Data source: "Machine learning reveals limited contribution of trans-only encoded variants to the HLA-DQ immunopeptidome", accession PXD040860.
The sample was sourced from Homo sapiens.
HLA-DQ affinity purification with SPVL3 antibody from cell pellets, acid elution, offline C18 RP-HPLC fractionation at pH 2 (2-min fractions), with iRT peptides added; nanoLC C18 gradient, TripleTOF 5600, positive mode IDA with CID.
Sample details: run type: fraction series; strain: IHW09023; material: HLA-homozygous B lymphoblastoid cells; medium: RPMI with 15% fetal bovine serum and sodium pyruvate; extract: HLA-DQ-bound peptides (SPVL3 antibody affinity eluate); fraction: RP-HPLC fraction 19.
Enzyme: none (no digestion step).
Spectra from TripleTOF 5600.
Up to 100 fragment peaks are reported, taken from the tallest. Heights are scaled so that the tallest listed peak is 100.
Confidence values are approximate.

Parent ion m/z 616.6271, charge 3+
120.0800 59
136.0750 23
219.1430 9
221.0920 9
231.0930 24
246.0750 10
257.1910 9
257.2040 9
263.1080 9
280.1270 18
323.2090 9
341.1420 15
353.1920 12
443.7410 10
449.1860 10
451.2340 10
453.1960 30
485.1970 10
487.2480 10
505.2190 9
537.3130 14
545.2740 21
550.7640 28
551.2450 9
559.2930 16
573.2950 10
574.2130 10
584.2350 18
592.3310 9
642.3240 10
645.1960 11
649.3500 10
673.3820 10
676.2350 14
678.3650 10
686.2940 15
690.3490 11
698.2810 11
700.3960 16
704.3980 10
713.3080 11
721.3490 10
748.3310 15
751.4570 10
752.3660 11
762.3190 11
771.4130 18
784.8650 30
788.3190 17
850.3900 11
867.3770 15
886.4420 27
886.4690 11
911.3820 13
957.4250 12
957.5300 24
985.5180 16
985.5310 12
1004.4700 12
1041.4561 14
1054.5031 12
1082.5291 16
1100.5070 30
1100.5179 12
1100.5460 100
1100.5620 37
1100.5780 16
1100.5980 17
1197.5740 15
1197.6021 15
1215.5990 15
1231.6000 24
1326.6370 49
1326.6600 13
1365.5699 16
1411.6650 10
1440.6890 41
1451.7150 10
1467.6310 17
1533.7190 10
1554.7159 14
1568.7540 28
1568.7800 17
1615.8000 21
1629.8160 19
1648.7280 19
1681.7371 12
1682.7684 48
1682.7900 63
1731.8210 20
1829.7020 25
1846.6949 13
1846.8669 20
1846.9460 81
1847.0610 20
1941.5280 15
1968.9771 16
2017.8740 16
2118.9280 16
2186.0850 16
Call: ALKSHYADVDPENQNF
Estimated probability: 0.99
Mods: none
Chemical formula: C81H118N22O28
Theoretical neutral mass: 1846.8486 Da
Precursor error: +5.9 ppm
Explained intensity: 35%
Bonds covered: 11 of 15
From protein: Sodium-coupled neutral amino acid symporter 2 (SLC38A2, Q96QD8)
Residues: 36-51
Organism: Homo sapiens
Residues whose order the peaks leave open: A1-H5
Marked peaks:
ion	m/z
imm F	120.0800
imm Y	136.0750
y2-NH3	263.1080
y2	280.1270
internal PEN	341.1420
internal KSH	353.1920
b8(2+)	443.7410
y4-NH3	505.2190
b5	537.3130
b10(2+)	550.7640
b6	700.3960
y6	748.3310
b7	771.4130
b14(2+)	784.8650
b8	886.4420
a9	957.5300
b9	985.5180
b10-H2O	1082.5291
b10	1100.5460
b11	1197.6021
b12	1326.6370
b13	1440.6890
b14	1568.7540
b15	1682.7684